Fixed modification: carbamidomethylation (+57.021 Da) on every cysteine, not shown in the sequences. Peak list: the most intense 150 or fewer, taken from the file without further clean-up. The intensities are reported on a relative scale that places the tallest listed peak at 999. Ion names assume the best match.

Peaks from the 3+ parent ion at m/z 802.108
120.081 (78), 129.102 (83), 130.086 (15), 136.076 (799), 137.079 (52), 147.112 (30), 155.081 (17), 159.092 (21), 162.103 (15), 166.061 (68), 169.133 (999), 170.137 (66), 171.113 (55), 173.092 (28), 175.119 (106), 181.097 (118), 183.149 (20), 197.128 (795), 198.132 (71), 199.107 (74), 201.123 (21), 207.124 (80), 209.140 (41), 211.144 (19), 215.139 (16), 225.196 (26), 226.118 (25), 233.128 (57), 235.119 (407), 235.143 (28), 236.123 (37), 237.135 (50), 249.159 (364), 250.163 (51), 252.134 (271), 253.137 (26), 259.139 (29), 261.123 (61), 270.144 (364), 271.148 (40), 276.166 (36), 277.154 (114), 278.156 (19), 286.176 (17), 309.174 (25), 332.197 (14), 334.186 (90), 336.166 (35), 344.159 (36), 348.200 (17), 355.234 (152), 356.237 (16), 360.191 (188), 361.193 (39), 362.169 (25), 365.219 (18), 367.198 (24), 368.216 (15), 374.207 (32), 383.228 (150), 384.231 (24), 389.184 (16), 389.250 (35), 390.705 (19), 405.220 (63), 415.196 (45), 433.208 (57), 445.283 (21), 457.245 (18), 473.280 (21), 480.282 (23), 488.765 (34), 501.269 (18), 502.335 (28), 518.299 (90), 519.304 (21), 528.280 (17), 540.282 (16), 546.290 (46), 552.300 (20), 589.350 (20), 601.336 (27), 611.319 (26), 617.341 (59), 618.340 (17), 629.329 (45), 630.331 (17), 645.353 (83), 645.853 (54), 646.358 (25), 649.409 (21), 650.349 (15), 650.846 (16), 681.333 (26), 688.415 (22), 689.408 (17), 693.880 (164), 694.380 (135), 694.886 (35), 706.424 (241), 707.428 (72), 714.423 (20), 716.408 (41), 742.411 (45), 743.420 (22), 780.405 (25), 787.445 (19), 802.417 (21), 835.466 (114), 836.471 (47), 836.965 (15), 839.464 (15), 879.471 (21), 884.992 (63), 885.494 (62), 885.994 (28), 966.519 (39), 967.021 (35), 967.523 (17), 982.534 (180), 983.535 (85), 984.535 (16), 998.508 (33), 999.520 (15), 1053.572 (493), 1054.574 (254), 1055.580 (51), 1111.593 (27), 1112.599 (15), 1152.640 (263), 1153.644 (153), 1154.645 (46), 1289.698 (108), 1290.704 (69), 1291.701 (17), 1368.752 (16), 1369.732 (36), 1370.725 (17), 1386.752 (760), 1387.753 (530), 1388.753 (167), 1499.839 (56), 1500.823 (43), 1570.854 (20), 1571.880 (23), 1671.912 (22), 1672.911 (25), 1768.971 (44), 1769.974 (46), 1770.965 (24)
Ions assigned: 175.12 (y_1) | 276.17 (y_2) | 389.25 (y_3) | 502.34 (y_4) | 649.41 (y_5) | 706.42 (y_6) | 835.47 (y_7) | 982.53 (y_8) | 1053.57 (y_9) | 1152.64 (y_10) | 1289.70 (y_11) | 645.35 (y_11 2+) | 1386.75 (y_12) | 693.88 (y_12 2+) | 1499.84 (y_13) | 1671.91 (y_15) | 1768.97 (y_16) | 884.99 (y_16 2+) | 966.52 (y_17 2+) | 277.15 (b_2) | 374.21 (b_3) | 473.28 (b_4) | 688.42 (y_6-H2O) | 1368.75 (y_12-H2O) | 1369.73 (y_12-NH3) | 249.16 (a_2) | 445.28 (a_4) | 155.08 (int(TA-H2O)) | 169.13 (int(PV-CO)) | 171.11 (int(VA)) | 173.09 (int(TA)) | 181.10 (int(PT-H2O)) | 183.15 (int(LP-CO)) | 197.13 (int(PV)) | 199.11 (int(PT)) | 207.12 (int(PH-CO)) | 209.14 (int(HV-CO)) | 211.14 (int(LP)) | 215.14 (int(IT)) | 233.13 (int(YP-CO)) | 235.12 (int(PH)) | 237.14 (int(HV)) | 252.13 (int(PTA-H2O)) | 261.12 (int(YP)) | 270.14 (int(PTA)) | 286.18 (int(TAL)) | 334.19 (int(PHV)) | 344.16 (int(YPT-H2O)) | 348.20 (int(LPH)) | 360.19 (int(YPV)) | 362.17 (int(YPT)) | 383.23 (int(PTAL)) | 433.21 (int(YPTA)) | 457.25 (int(PVYP)) | 480.28 (int(PTALP)) | 617.34 (int(PTALPH)) | 629.33 (int(PVYPTA)) | 681.33 (int(PHVAFE)) | 120.08 (imm(F)) | 136.08 (imm(Y)) | 137.08 (imm(Y) isotope) | 170.14 (int(PV-CO) isotope) | 198.13 (int(PV) isotope) | 236.12 (int(PH) isotope) | 250.16 (a_2 isotope) | 253.14 (int(PTA-H2O) isotope) | 271.15 (int(PTA) isotope) | 278.16 (b_2 isotope) | 361.19 (int(YPV) isotope) | 384.23 (int(PTAL) isotope) | 618.34 (int(PTALPH) isotope) | 630.33 (int(PVYPTA) isotope) | 645.85 (y_11 2+ isotope) | 646.36 (y_11 2+ 2nd isotope) | 694.38 (y_12 2+ isotope) | 694.89 (y_12 2+ 2nd isotope) | 707.43 (y_6 isotope) | 836.47 (y_7 isotope) | 885.49 (y_16 2+ isotope) | 885.99 (y_16 2+ 2nd isotope) | 967.02 (y_17 2+ isotope) | 967.52 (y_17 2+ 2nd isotope) | 983.54 (y_8 isotope) | 984.54 (y_8 2nd isotope) | 1054.57 (y_9 isotope) | 1055.58 (y_9 2nd isotope) | 1153.64 (y_10 isotope) | 1154.65 (y_10 2nd isotope) | 1290.70 (y_11 isotope) | 1291.70 (y_11 2nd isotope) | 1370.73 (y_12-NH3 isotope) | 1387.75 (y_12 isotope) | 1388.75 (y_12 2nd isotope) | 1672.91 (y_15 isotope) | 1769.97 (y_16 isotope) | 1770.97 (y_16 2nd isotope)
Putative IDs:
  LYPVYPTALPHVAFEGFLITR | near certain, 99%
Elemental formula: C118H174N26O28 | Monoisotopic mass: 2403.2991 Da | Intensity explained: 87% | Backbone bonds with an ion: 18 of 20 | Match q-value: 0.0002 | Protein match: Flagellar filament outer layer protein (flaA, Q73M00) | Protein's organism: Treponema denticola | Neutral mass: 2403.302 Da | Stretches of unproven order: L1-Y2, T7-A8

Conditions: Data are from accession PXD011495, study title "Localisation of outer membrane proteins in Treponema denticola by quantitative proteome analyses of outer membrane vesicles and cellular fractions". Sample: Treponema denticola ATCC 35405. Sample conditions: strain: ATCC 35405. Protein cleavage by trypsin. The spectra were recorded on Q Exactive.